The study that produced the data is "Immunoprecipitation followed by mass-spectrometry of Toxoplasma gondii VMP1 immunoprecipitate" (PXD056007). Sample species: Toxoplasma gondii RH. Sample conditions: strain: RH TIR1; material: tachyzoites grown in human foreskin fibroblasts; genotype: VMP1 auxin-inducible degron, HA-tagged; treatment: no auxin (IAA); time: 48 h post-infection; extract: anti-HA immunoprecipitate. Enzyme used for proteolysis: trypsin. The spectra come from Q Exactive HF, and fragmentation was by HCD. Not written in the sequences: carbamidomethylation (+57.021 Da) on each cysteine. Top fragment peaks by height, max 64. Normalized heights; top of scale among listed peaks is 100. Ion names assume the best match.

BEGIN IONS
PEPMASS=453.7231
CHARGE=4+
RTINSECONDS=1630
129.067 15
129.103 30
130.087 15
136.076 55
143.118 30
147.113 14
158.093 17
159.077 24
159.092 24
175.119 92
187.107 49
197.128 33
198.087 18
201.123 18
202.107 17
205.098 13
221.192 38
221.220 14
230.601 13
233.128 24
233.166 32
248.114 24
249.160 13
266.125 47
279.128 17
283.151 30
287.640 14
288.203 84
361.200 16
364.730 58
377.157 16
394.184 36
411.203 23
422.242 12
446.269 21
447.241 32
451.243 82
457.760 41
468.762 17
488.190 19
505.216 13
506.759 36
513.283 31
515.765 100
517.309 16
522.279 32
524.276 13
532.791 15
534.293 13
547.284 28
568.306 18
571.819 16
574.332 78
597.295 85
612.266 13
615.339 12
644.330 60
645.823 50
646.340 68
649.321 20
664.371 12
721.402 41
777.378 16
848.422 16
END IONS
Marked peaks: 129.067: b2, 136.076: imm(Y), 158.093: y1-NH3, 159.092: imm(W), 175.119: y1, 248.114: b3-H2O, 266.125: b3, 361.200: y2, 377.157: b4-NH3, 394.184: b4, 451.243: y6²⁺, 505.216: b5-NH3, 506.759: y7-H2O²⁺, 515.765: y7²⁺, 597.295: y8²⁺, 644.330: y4, 645.823: y9²⁺
Candidate: GAHQQPYETRPWWR (confidence 0.99)
PTMs: none
Elemental formula: C83H114N26O21
Monoisotopic mass: 1810.8652 Da
Precursor error: -1.0 ppm
Intensity explained: 39%
Bond coverage: 10 of 13
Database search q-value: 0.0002
Protein: Heat shock protein 28 (BN1205_033900, B9PSE4)
Species: Toxoplasma gondii
Precursor neutral mass: 1810.863 Da